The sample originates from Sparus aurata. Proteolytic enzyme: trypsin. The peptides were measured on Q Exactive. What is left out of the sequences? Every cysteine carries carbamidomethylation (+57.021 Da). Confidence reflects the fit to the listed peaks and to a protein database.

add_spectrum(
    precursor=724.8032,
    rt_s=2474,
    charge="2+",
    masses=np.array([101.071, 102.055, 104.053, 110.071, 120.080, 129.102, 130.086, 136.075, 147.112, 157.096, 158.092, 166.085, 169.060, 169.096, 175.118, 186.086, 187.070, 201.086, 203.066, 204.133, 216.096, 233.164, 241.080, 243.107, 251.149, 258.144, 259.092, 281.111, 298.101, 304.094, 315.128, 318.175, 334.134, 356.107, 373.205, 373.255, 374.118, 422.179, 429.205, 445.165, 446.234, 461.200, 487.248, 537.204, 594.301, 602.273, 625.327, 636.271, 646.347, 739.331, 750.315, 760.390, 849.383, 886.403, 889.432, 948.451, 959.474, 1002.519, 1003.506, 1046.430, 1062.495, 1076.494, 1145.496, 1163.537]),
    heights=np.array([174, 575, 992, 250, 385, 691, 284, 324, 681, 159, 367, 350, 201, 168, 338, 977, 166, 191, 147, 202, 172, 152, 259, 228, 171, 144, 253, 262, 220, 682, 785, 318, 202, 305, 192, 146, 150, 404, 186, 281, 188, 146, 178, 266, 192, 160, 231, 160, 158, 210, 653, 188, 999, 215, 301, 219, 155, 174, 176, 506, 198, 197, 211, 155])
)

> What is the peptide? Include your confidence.
DGMVCFHDNPEK (firm, 99%)

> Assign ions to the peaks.
  104.053 immonium M
  129.102 y_1-H2O
  304.094 b_3
  147.112 y_1
  102.055 immonium E
  1046.430 y_8
  120.080 immonium F
  130.086 y_1-NH3
  445.165 internal CFH
  110.071 immonium H
  886.403 y_7
  1145.496 y_9
  739.331 y_6
  373.205 y_3
  487.248 y_4
  602.273 y_5
  258.144 y_2-H2O
Looks chimeric with: VGETNVVNVDCSR, 2+, precursor 724.84. Ions: b_2 157.096, y_1 175.118, y_3 422.179, y_4 537.204, y_5 636.271, y_6 750.315, y_7 849.383, y_8 948.451, y_9 1062.495, y_10 1163.537